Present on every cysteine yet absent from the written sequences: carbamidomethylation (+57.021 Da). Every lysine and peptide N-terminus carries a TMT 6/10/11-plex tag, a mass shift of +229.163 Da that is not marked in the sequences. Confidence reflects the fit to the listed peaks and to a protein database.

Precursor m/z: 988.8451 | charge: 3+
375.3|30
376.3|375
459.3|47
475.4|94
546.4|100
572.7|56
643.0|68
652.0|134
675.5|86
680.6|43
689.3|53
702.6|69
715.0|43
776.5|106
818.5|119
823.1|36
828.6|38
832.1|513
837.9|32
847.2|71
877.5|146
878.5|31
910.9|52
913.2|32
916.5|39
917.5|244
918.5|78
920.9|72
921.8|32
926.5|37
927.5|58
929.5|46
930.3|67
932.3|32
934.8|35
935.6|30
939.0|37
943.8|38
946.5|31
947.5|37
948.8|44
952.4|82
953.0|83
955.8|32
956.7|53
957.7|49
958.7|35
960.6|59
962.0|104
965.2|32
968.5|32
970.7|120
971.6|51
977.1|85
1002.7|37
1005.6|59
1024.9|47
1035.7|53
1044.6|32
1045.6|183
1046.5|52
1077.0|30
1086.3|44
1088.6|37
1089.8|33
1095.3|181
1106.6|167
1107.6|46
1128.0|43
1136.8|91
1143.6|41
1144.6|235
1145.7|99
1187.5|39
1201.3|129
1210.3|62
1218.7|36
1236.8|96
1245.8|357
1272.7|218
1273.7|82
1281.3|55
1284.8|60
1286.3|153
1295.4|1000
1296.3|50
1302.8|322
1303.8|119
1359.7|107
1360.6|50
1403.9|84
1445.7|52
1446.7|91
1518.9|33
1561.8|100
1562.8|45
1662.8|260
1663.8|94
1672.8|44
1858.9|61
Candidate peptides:
1. ADCIEVQVQSSDTPVTQTTEAVK, 0.99
Mods: only the fixed ones | Mass error: -1.0 ppm | Intensity explained: 73% | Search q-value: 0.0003 | From protein: A-kinase anchor protein 12 (Akap12, Q9WTQ5) | Organism: Mus musculus | Measured neutral mass: 2963.513 Da
Annotation:
b22²⁺	1295.4
b13²⁺	832.1
y1	376.3
b21²⁺	1245.8
y10	1302.8
b13	1662.8
b6	917.5
b8	1144.6
b9	1272.7
b7	1045.6
b18²⁺	1095.3
y8	1106.6
b22-H2O²⁺	1286.3
y6	877.5
y10²⁺	652.0
b20-H2O²⁺	1201.3
y10 M+1	1303.8
b5	818.5
b10	1359.7
y5	776.5
b12	1561.8
y3	546.4
b21-H2O²⁺	1236.8
y2	475.4
b13 M+1	1663.8
b19-H2O²⁺	1136.8
b11	1446.7
y4	675.5
y11	1403.9
b9 M+1	1273.7
b6 M+1	918.5
y14²⁺	847.2
y11²⁺	702.6
b20²⁺	1210.3
b15	1858.9
y10-H2O	1284.8
y7	1005.6
y16²⁺	960.6
b4	689.3
b7 M+1	1046.5
y15²⁺	910.9
b10 M+1	1360.6
y8 M+1	1107.6
b12 M+1	1562.8
y8-H2O	1088.6
y12	1518.9
b17²⁺	1044.6
y6 M+1	878.5

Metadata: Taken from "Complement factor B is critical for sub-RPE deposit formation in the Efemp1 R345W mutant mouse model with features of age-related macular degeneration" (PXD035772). Sample from Mus musculus. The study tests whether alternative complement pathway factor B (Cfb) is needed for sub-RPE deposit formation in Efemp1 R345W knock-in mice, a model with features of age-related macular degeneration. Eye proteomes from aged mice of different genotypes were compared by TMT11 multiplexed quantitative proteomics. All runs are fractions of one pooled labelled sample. Proteolysis: trypsin. Fragment spectra were generated by CID and measured on Orbitrap Fusion Lumos. Fragments were measured at unit resolution, so match them within 0.5 m/z.